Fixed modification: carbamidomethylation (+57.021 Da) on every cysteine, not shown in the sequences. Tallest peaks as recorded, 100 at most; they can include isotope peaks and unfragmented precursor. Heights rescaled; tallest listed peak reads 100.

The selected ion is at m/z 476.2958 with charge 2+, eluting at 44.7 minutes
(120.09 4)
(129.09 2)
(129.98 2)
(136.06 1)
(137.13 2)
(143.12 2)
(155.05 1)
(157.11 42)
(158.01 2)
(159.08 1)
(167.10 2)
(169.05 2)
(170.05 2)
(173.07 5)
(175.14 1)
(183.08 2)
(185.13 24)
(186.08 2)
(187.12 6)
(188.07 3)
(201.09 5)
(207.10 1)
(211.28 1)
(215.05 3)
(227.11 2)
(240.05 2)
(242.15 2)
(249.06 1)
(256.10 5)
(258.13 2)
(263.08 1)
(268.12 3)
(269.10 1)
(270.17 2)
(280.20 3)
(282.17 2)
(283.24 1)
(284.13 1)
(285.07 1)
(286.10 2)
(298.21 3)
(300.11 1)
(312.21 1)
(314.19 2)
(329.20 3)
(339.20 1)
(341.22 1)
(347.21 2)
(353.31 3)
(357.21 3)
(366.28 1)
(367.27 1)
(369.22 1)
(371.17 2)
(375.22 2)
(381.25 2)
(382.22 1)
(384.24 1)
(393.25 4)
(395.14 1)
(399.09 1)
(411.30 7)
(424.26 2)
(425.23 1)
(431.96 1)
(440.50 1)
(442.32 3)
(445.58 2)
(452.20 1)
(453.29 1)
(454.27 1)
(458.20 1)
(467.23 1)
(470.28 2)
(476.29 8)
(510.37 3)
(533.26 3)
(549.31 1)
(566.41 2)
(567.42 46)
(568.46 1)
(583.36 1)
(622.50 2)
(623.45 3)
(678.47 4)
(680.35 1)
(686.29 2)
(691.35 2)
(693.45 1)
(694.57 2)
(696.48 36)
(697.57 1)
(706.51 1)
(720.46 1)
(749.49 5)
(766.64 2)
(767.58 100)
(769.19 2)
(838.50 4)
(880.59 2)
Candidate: ALAEGVLLR[Label:13C(6)15N(4)], almost certain, 99%
Calculated monoisotopic mass: 950.5788 Da
Mass error: -1.9 ppm
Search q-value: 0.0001
Protein: Glutathione synthetase (GSS, P48637)
Residues: 26-34
Organism: Homo sapiens
Order not fixed by the main ion series: A1-L2, L8-R9
Peaks accounted for: 298.21 = y2, 411.30 = y3, 510.37 = y4, 567.42 = y5, 696.48 = y6, 767.58 = y7, 256.10 = b3, 442.32 = b5, 280.20 = y2-H2O, 393.25 = y3-H2O, 678.47 = y6-H2O, 157.11 = a2, 357.21 = a4, 185.13 = y1 or b2, 568.46 = y5 13C, 697.57 = y6 13C

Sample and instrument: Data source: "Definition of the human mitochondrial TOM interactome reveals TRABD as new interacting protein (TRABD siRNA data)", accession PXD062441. Sample from Homo sapiens. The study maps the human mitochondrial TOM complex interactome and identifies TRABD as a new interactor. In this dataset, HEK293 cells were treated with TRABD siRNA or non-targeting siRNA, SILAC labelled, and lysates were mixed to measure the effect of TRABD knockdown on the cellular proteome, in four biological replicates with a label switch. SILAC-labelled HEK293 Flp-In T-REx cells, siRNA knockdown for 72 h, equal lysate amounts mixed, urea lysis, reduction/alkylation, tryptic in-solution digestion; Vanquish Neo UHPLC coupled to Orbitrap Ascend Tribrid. The sample: strain: HEK293 Flp-In T-REx; material: whole cell lysate; medium: SILAC DMEM high glucose with 10% dialyzed FBS; time: 72 h after siRNA transfection; silac mix: TRABD siRNA versus non-targeting siRNA. Cleaved with trypsin. MS instrument: Orbitrap Ascend | fragmentation: HCD. Fragment masses are of low resolution, good to about 0.5 m/z.